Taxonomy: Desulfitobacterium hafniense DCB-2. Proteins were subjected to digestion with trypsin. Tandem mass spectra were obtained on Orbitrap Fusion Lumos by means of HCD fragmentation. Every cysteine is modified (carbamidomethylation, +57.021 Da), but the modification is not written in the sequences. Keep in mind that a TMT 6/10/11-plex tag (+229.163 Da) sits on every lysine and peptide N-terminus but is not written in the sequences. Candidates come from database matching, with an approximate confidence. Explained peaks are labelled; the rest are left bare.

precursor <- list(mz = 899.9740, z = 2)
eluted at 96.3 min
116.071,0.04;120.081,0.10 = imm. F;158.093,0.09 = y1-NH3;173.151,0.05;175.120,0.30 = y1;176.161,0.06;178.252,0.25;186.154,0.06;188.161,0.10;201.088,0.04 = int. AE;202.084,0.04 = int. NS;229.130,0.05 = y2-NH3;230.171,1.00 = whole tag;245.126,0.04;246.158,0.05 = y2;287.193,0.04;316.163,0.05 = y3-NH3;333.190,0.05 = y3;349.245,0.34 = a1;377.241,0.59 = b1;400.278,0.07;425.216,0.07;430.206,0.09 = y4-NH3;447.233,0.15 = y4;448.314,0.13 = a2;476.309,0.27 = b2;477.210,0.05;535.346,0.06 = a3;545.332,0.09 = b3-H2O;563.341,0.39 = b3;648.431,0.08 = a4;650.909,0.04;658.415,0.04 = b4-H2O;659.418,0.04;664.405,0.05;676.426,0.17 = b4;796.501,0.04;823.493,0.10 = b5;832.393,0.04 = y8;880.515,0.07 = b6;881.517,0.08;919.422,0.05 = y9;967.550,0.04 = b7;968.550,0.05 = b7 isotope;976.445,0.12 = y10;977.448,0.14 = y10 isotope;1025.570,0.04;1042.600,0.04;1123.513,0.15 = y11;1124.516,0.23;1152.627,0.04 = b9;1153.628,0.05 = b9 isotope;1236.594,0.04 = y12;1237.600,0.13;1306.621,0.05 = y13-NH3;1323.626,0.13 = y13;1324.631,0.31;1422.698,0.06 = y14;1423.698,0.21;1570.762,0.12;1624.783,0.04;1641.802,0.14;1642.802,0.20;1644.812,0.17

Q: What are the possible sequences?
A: FVSIFGSGQAENSAR
Match probability: 0.99

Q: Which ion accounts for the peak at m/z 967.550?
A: Identity of m/z 967.550: b7 - the first 7 residues (FVSIFGS), charge 1+.